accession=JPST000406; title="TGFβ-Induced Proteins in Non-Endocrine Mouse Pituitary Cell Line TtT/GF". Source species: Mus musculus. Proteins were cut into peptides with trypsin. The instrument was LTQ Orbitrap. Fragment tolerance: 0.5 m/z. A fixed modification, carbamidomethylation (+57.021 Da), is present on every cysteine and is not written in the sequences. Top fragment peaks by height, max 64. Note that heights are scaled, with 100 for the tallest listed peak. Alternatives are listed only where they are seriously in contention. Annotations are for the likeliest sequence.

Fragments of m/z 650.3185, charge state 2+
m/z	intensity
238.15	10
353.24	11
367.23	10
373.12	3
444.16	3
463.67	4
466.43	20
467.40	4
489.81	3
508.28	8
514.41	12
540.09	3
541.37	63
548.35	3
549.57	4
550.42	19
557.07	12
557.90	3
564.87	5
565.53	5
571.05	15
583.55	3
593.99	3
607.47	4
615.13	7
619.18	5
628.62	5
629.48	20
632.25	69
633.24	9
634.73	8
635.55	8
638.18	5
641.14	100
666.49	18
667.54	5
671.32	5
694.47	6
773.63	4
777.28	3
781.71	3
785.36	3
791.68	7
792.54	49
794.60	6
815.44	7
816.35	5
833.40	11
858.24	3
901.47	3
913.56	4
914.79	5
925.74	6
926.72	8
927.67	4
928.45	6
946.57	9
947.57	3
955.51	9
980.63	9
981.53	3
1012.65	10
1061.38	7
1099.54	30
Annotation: y3 +SVR(+6) at 367.23 | y4 +F at 514.41 | y5 +D at 629.48 | y6 +Y at 792.54 | y7 +Y at 955.51 | y8 +G at 1012.65 | y9 +S at 1099.54 | y9^2 at 550.42 | y10^2 +S at 593.99 | b5 at 508.28 | b6 +Y at 671.32 | y9-H2O^2 at 541.37 | prec-H2O^2 at 641.14
Possible peptides: {"LSSGYYDFSVR(+6)": "confident, 99%"}
Modified residues: a heavy SILAC label on R11; Monoisotopic mass: 1298.6238 Da; Precursor mass error: -1.1 ppm; Share of listed intensity explained: 47%; Species: Mus musculus; Residues whose order the peaks leave open: S9-R11